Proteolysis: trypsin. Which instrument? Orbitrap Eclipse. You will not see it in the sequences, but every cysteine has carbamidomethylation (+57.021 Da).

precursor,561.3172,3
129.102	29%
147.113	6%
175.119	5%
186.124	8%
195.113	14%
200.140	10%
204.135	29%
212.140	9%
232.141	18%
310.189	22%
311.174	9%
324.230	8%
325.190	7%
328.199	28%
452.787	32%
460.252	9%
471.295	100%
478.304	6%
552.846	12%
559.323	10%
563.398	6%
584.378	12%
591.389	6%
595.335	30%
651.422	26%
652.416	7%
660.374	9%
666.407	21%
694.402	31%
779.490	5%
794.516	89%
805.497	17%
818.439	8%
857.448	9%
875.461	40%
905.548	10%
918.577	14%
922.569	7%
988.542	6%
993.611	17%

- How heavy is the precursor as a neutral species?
  Applying (m/z − 1.00728) × 3 yields 1680.930 Da.

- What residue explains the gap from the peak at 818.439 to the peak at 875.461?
  A gap of 57.022 fits glycine (G), residue mass 57.021.

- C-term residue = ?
  Residue: arginine (R).

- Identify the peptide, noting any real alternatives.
  VRPGGQVIGGTTVLDGR, almost certain

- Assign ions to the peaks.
  875.46,y_9
694.40,b_7
595.34,b_6
666.41,a_7
232.14,y_2
559.32,y_5
460.25,y_4
660.37,y_6
857.45,y_9-H2O
818.44,y_8
988.54,y_10
175.12,y_1
Another precursor seems to contribute: KAQPLLPGIGK/2 at m/z 561.36, with y_1 147.11, b_2 200.14, y_2 204.14, b_3 328.20, y_5 471.30, y_6 584.38, b_6 651.42, y_8 794.52, b_8 805.50, b_9 918.58, y_9 922.57, y_10 993.61